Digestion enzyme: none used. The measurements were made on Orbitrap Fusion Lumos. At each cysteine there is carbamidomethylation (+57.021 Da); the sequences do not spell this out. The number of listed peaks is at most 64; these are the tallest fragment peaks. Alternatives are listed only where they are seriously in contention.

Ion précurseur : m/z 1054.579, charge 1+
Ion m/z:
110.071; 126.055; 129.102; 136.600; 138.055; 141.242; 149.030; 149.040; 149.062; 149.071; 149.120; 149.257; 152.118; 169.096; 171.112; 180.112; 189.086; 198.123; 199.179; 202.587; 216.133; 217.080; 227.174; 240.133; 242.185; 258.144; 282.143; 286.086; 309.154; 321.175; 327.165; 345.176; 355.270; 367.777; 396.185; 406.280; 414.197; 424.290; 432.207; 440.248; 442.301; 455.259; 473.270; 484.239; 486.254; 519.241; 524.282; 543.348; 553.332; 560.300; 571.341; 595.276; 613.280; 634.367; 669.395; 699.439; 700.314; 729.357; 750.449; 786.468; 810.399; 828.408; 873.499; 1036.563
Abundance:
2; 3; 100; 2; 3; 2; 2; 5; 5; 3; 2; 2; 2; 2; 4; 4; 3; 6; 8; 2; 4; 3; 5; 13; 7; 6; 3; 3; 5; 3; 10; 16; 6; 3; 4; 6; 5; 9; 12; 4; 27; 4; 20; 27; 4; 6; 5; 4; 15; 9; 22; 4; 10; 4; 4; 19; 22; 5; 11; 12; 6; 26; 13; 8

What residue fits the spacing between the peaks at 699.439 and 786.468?
Taking the difference yields 87.029, in agreement with serine (S), residue mass 87.032.

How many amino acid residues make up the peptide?
Residues: 9.

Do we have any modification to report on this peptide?
No, none.

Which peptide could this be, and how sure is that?
LLKSEKSSY
How sure: high, 99%
Runners-up: none

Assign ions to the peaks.
189.086 SE-CO internal; 198.123 KS-H2O internal; 199.179 a2; 216.133 KS internal; 217.080 SE internal; 227.174 b2; 240.133 EK-H2O internal; 242.185 LK internal; 258.144 EK internal; 327.165 KSE-H2O internal; 345.176 KSE internal; 355.270 b3; 424.290 b4-H2O; 432.207 SEKS internal; 442.301 b4; 473.270 KSEK internal; 484.239 y4; 543.348 a5; 553.332 b5-H2O; 571.341 b5; 595.276 y5-H2O; 613.280 y5; 699.439 b6; 700.314 y6; 786.468 b7; 810.399 y7-H2O; 828.408 y7; 873.499 b8; 1036.563 p-H2O

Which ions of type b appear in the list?
b2, b3, b4, b5, b6, b7 and b8.